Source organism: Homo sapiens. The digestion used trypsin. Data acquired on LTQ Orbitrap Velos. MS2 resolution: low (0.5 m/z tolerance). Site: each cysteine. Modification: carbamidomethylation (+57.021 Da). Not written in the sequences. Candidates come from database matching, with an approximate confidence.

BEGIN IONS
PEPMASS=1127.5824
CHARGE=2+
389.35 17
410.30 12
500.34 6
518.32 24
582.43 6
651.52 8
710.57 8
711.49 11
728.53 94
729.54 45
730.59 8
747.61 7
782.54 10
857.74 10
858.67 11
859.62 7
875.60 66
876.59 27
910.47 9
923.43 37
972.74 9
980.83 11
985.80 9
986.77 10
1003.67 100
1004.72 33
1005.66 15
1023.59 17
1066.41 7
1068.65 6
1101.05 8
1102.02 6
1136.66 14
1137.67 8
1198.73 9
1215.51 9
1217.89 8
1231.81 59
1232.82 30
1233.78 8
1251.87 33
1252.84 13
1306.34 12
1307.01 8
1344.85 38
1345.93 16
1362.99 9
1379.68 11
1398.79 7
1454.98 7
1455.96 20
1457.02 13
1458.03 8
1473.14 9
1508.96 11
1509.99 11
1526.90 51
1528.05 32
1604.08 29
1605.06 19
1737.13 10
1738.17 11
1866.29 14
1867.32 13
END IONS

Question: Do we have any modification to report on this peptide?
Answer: Negative.

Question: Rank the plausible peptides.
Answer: FFDLQMQLLDKFPIEGGQK [near certain, 99%]

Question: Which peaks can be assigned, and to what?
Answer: 1003.67 -> y9+, 728.53 -> y7+, 875.60 -> y8+, 1231.81 -> y11+, 1526.90 -> b12+, 729.54 -> y7+ iso1, 1344.85 -> y12+, 923.43 -> y16++, 1004.72 -> y9+ iso1, 1251.87 -> b10+, 1528.05 -> b12+ iso1, 1232.82 -> y11+ iso1, 1604.08 -> y14+, 876.59 -> y8+ iso1, 518.32 -> y5+, 1455.96 -> y13-NH3+, 1605.06 -> y14+ iso1, 389.35 -> y4+, 1023.59 -> b8+, 1345.93 -> y12+ iso1, 1136.66 -> b9+, 1252.84 -> b10+ iso1, 1457.02 -> y13-NH3+ iso1, 410.30 -> b3+, 1508.96 -> b12-H2O+, 980.83 -> y17++, 1509.99 -> b12-H2O+ iso1, 711.49 -> y7-NH3+, 1738.17 -> b14+ iso1, 1379.68 -> b11+, 1737.13 -> b14+, 782.54 -> b6+, 857.74 -> y15-H2O++, 910.47 -> b7+, 1137.67 -> b9+ iso1, 710.57 -> y7-H2O+, 651.52 -> b5+, 1454.98 -> y13-H2O+, 500.34 -> y5-H2O+

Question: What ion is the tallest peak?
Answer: Identity of m/z 1003.67: y9+ - the last 9 residues (KFPIEGGQK), charge 1+.

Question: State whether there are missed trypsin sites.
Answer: No cut occurred after K11, so the count is 1.

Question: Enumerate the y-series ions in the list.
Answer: y4, y5, y7, y8, y9, y11, y12, y14, y16 and y17.

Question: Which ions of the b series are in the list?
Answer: b3, b5, b6, b7, b8, b9, b10, b11, b12 and b14.